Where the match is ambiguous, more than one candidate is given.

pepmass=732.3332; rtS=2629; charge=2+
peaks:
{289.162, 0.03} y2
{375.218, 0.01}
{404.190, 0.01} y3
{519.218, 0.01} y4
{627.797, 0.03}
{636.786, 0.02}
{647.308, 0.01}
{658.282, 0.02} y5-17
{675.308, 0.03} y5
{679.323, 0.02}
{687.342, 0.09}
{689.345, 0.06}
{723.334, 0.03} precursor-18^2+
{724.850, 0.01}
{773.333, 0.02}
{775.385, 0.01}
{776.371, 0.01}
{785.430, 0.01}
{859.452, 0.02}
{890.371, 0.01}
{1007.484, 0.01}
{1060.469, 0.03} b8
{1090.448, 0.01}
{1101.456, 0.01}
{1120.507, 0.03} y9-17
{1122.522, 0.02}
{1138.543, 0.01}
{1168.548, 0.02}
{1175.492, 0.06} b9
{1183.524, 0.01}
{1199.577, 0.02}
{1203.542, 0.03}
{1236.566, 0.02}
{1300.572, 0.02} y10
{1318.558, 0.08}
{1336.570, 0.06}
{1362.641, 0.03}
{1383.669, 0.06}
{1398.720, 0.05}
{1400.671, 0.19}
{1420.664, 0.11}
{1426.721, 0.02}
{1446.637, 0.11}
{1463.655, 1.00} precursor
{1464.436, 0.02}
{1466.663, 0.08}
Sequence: YYTVFDRDN(deam)NR
ID confidence: favoured, 70%
Precursor neutral mass: 1462.652 Da

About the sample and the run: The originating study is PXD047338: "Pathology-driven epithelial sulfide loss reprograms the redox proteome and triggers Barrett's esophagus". Organism: Homo sapiens. The study examines protein persulfidation and total proteome changes in esophageal epithelium across healthy squamous, reflux-exposed (GERD) and metaplastic (Barrett's esophagus) tissue from patients. Experimental models altering hydrogen sulfide levels are also used. Sample details: material: esophageal biopsy. Proteins were subjected to digestion with trypsin. Spectrometer: timsTOF Pro 2.